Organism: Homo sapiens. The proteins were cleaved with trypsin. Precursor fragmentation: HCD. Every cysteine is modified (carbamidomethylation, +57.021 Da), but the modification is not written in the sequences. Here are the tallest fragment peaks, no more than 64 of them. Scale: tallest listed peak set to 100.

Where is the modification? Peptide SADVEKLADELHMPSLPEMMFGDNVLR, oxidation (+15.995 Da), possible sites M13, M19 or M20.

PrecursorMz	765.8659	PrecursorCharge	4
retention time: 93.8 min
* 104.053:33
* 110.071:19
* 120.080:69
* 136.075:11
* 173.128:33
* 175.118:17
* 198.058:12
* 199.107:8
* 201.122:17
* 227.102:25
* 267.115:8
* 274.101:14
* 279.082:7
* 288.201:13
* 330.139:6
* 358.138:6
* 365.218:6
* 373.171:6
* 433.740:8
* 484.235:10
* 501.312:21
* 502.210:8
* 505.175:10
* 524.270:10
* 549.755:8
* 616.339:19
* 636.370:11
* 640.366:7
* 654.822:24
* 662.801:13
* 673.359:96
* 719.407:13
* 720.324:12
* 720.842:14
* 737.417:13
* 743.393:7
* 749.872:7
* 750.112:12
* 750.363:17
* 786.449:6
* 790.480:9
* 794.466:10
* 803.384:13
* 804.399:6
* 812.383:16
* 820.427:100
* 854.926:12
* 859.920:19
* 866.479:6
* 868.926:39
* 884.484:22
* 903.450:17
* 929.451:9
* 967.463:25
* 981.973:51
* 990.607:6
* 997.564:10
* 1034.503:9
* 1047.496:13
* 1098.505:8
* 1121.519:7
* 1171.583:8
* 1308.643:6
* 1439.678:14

Answer: M20 (SADVEKLADELHMPSLPEMM[Oxidation]FGDNVLR). Modification at M20 explains y_8^2+ at 484.235, y_8 at 967.463 and b_19^2+ at 1047.496; modification at M19 does not. What is seen for b_16^2+ at 868.926, y_8 at 967.463 and b_18^2+ at 981.973 fits M20 and does not fit M13.

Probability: 0.99
Fragment assignments:
M immonium	104.053
H immonium	110.071
F immonium	120.080
internal SL-28	173.128
y_1	175.118
internal PE-28	199.107
internal SL	201.122
internal PE	227.102
b_3	274.101
internal MM[Oxidation]	279.082
y_2	288.201
b_4	373.171
y_8^2+	484.235
y_4	501.312
b_5	502.210
internal PEMM[Oxidation]	505.175
internal PSLPE	524.270
y_9^2+	549.755
y_5	616.339
b_12^2+	654.822
y_11^2+	662.801
y_6	673.359
b_7	743.393
b_15-18^2+	803.384
b_15^2+	812.383
y_7	820.427
b_16-18^2+	859.920
b_16^2+	868.926
b_9	929.451
y_8	967.463
b_18^2+	981.973
y_9-64	1034.503
b_19^2+	1047.496
y_9	1098.505
b_11	1171.583
b_12	1308.643
b_13	1439.678